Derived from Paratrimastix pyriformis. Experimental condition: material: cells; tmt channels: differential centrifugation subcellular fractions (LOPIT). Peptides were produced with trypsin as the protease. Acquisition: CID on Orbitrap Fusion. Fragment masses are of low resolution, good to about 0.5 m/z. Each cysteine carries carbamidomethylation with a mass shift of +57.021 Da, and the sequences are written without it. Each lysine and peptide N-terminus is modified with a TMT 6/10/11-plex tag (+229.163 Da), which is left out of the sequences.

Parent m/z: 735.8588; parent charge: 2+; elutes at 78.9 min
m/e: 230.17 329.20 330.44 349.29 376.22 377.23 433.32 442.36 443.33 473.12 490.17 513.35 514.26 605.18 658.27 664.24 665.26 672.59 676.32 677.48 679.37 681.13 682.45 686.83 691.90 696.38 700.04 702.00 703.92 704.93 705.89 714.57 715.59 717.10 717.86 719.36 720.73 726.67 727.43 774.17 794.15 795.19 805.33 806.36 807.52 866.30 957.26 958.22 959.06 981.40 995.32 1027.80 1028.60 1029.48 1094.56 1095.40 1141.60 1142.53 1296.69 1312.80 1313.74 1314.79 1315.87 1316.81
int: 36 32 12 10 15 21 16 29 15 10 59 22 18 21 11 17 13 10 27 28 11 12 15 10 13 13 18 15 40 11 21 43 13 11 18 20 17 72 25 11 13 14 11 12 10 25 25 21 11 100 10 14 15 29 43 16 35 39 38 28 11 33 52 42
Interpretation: FVETCDISDR
Match probability: 99%
Could also be: none found
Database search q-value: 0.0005
Source protein: Rho GTPase-activating protein 17 (PAPYR_1046, A0ABQ8UU91)
Ion assignments: a1 = 349.29, b1 or y3 = 377.23, y4-NH3 = 473.12, y4 = 490.17, y5 or b3 = 605.18, p-H2O^2 = 726.67, y7 or b5 = 866.30, b6 = 981.40, y8 = 995.32, y9 or b7 = 1094.56, b9 = 1296.69